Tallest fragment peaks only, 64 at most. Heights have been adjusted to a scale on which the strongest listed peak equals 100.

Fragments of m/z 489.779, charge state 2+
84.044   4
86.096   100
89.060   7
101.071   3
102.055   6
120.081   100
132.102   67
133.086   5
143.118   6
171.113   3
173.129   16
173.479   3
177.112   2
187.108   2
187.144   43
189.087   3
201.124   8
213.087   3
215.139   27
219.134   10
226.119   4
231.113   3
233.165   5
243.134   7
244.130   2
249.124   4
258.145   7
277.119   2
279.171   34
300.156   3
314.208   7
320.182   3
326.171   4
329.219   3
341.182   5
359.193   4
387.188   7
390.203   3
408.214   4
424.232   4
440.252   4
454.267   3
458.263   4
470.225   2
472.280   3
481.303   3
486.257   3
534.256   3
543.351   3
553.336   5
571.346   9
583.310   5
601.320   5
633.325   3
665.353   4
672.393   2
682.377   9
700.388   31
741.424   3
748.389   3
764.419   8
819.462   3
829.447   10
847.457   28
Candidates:
- TLVSGLEFI: high, 99%
Theoretical neutral mass: 977.5433 Da | Cleavages seen: 6 of 8 | Source protein: Pleckstrin homology domain-containing family M member 2 (PLEKHM2, Q8IWE5) | Protein positions: 141-149 | Taxon: Homo sapiens | Precursor neutral mass: 977.543 Da | Order taken from the database: T1-L2, S4-G5
Assignments:
Imm-E-H2O	84.044
Imm-L/I	86.096
Imm-E	102.055
Imm-F	120.081
y1	132.102
internal GL-CO	143.118
internal GL	171.113
internal VS	187.108
a2	187.144
b2	215.139
internal VSG-H2O	226.119
internal LE	243.134
internal VSG	244.130
internal EF-CO	249.124
internal SGL	258.145
internal EF	277.119
y2	279.171
internal GLE	300.156
b3	314.208
internal SGLE	387.188
y3-H2O	390.203
y3	408.214
b5-H2O	440.252
b5	458.263
a6	543.351
b6-H2O	553.336
b6	571.346
y6	665.353
a7	672.393
b7-H2O	682.377
b7	700.388
y7	764.419
a8	819.462
b8-H2O	829.447
b8	847.457

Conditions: The sample originates from Homo sapiens. No protease was used to prepare these peptides. Which instrument and fragmentation? Orbitrap Fusion and HCD.